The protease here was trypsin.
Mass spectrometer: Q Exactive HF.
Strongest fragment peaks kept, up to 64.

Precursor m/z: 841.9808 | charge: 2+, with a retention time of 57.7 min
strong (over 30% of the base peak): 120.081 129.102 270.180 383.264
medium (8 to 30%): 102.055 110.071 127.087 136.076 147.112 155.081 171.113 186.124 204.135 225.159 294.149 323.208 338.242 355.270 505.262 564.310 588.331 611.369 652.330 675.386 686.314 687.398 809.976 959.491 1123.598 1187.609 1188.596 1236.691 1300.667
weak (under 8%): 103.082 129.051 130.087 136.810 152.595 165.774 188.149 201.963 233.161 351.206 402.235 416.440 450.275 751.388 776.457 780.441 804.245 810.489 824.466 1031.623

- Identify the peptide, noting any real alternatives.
    LGVLIDLAHVSVATM[Oxidation]K (confidence 99%)

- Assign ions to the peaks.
  - b3, 270.180
- y1-H2O, 129.102
- b4, 383.264
- b2, 171.113
- y6, 652.330
- y1, 147.112
- y6-CH4SO, 588.331
- b6, 611.369
- y9, 959.491
- y12-CH4SO, 1236.691
- a4, 355.270
- precursor-CH4SO++, 809.976
- y12, 1300.667
- y2, 294.149
- y7-CH4SO, 687.398
- Imm-H, 110.071
- y11, 1187.609
- b10, 1031.623
- y4-CH4SO, 402.235
- y7, 751.388
- y1-NH3, 130.087